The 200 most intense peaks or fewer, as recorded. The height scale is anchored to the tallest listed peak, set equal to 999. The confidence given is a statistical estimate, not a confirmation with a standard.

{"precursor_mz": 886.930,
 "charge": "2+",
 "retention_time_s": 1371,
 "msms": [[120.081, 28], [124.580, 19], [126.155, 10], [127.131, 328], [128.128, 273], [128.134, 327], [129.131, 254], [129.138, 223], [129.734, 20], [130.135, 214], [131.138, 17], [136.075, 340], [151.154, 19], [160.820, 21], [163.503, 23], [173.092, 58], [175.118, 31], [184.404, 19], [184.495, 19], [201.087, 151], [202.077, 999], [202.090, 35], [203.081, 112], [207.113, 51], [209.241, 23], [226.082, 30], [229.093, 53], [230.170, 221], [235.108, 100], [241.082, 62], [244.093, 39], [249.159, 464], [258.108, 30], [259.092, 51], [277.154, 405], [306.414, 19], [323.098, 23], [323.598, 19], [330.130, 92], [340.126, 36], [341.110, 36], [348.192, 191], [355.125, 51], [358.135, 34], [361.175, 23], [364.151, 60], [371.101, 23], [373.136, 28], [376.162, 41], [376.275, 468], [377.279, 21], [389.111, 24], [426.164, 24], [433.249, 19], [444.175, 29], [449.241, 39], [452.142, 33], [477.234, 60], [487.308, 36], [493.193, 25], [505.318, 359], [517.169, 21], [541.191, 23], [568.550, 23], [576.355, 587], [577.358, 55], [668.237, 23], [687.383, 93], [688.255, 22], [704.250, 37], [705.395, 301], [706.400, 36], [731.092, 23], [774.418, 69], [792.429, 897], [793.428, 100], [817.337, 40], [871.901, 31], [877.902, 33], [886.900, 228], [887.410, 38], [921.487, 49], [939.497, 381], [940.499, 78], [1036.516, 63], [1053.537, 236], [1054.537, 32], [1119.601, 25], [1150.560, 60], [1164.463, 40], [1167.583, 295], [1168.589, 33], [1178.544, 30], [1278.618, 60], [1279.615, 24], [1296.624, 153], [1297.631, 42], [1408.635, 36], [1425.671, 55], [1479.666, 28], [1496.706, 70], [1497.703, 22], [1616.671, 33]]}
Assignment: LYAEENNFSEAEK(tmt)
Est. probability: 99%
Competing matches: none
Formula: C75[13C]4H118N17[15N]O28 | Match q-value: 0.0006 | Protein match: Tetratricopeptide repeat protein (EU348_00025, A0A411DH07) | Position in protein: 835-847
Identified fragments: 376.275 (y1) | 505.318 (y2) | 576.355 (y3) | 705.395 (y4) | 792.429 (y5) | 939.497 (y6) | 1053.537 (y7) | 1167.583 (y8) | 1296.624 (y9) | 1425.671 (y10) | 1496.706 (y11) | 277.154 (b2) | 348.192 (b3) | 477.234 (b4) | 487.308 (y2-18) | 687.383 (y4-18) | 774.418 (y5-18) | 921.487 (y6-18) | 1036.516 (y7-17) | 1150.560 (y8-17) | 1278.618 (y9-18) | 1408.635 (y10-17) | 1479.666 (y11-17) | 817.337 (b7-17) | 249.159 (a2) | 449.241 (a4) | 173.092 (internal AE-28) | 201.087 (internal AE) | 207.113 (internal YA-28) | 226.082 (internal EN-18) | 229.093 (internal NN) | 235.108 (internal YA) | 241.082 (internal EE-18) | 244.093 (internal EN) | 259.092 (internal EE) | 330.130 (internal AEE) | 340.126 (internal ENN-18) | 355.125 (internal EEN-18) | 358.135 (internal ENN) | 364.151 (internal YAE) | 373.136 (internal EEN) | 376.162 (internal NNF) | 444.175 (internal AEEN) | 493.193 (internal YAEE) | 120.081 (immonium F) | 136.075 (immonium Y) | 230.170 (intact tag) | 127.131 (tag reporter) | 128.128 (tag reporter) | 128.134 (tag reporter) | 129.131 (tag reporter) | 129.138 (tag reporter) | 130.135 (tag reporter) | 131.138 (tag reporter) | 202.090 (internal AE+i) | 377.279 (y1+i) | 577.358 (y3+i) | 706.400 (y4+i) | 793.428 (y5+i) | 940.499 (y6+i) | 1054.537 (y7+i) | 1168.589 (y8+i) | 1279.615 (y9-18+i) | 1297.631 (y9+i) | 1497.703 (y11+i)

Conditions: Taxonomy: Chryseobacterium sp. P567. Sample details: strain: WX1; material: cells; time: 24 h; medium: doxycycline degradation medium. Proteins were proteolysed with trypsin. The peptide ions were fragmented by HCD; the mass spectrometer was Orbitrap Exploris 480.